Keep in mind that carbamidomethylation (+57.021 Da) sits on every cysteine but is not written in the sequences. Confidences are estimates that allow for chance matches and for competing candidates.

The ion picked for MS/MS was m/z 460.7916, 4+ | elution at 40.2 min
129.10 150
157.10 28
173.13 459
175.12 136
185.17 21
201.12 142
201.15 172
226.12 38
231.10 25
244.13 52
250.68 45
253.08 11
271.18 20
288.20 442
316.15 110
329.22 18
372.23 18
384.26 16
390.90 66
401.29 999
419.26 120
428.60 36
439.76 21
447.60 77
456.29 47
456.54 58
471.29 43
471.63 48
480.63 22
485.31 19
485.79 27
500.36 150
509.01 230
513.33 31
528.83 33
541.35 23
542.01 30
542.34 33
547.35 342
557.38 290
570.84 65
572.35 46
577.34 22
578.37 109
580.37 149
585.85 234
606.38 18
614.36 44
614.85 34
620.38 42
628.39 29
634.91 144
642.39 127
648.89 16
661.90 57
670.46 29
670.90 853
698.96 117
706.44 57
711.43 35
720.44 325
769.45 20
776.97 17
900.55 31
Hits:
#1 TVDKKIVRTEIGVLLR (99%)
Calculated monoisotopic mass: 1839.1306 Da; Share of listed intensity explained: 89%; Bond coverage: 14 of 15; Protein: Calcium/calmodulin-dependent protein kinase type IV (CAMK4, Q16566); Location: 80-95; Protein's organism: Homo sapiens; Stretches of unproven order: T9-E10
Fragment matches:
129.10 150 int GV-CO
157.10 28 int GV
173.13 459 a2
175.12 136 y1
185.17 21 unassigned
201.12 142 b2
201.15 172 y3^2+
226.12 38 unassigned
231.10 25 int TE
244.13 52 int DK
250.68 45 y4^2+
253.08 11 unassigned
271.18 20 y2-NH3
288.20 442 y2
316.15 110 b3
329.22 18 unassigned
372.23 18 int DKK
384.26 16 y3-NH3
390.90 66 b10^3+
401.29 999 y3
419.26 120 unassigned
428.60 36 b11^3+
439.76 21 unassigned
447.60 77 b12^3+
456.29 47 p-H2O^4+
456.54 58 p-NH3^4+
471.29 43 int VDKK
471.63 48 unassigned
480.63 22 b13^3+
485.31 19 int DKKI
485.79 27 unassigned
500.36 150 y4
509.01 230 y13^3+
513.33 31 unassigned
528.83 33 y9^2+
541.35 23 unassigned
542.01 30 unassigned
542.34 33 unassigned
547.35 342 y14^3+
557.38 290 y5
570.84 65 unassigned
572.35 46 b5
577.34 22 unassigned
578.37 109 y10^2+
580.37 149 y15^3+
585.85 234 b10^2+
606.38 18 unassigned
614.36 44 unassigned
614.85 34 unassigned
620.38 42 unassigned
628.39 29 unassigned
634.91 144 y11^2+
642.39 127 b11^2+
648.89 16 unassigned
661.90 57 b12-H2O^2+
670.46 29 y6
670.90 853 b12^2+
698.96 117 y12^2+
706.44 57 unassigned
711.43 35 b13-H2O^2+
720.44 325 b13^2+
769.45 20 unassigned
776.97 17 unassigned
900.55 31 y8

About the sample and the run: The sample was sourced from Homo sapiens. Peptides were generated by digestion with trypsin. Fragmented using HCD.